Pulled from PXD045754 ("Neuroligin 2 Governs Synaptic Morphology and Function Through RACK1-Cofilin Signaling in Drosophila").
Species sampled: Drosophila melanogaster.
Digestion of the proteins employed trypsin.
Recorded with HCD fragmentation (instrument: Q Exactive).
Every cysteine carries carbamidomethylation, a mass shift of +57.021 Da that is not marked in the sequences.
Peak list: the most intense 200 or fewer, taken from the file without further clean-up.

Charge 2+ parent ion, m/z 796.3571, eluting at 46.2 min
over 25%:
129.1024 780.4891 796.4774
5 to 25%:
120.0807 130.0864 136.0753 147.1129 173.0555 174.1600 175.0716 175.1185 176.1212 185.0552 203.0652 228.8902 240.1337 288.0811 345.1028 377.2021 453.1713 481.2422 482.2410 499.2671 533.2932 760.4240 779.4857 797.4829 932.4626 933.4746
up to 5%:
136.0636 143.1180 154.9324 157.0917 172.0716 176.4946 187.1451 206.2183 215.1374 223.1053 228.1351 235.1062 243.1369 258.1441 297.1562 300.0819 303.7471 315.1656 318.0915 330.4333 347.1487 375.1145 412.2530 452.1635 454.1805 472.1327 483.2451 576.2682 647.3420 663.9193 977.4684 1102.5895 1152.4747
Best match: DSDGDGIGDLNGVTEK
Conf.: confident, 99%
Cleavages seen: 10 of 15
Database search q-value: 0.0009
Residues the ladder does not order: D1-S2, G6-I7, G8-D9, G12-V13, T14-E15
Assigned peaks:
129.1024 y1-H2O
130.0864 y1-NH3
147.1129 y1
175.0716 a2
185.0552 b2-H2O
203.0652 b2
228.1351 internal GIG
258.1441 y2-H2O
288.0811 internal DGD
300.0819 b3-H2O
318.0915 b3
345.1028 internal DGDG
375.1145 b4
377.2021 y3
472.1327 b5-H2O
533.2932 y5
647.3420 y6
760.4240 y7
932.4626 y9
1102.5895 y11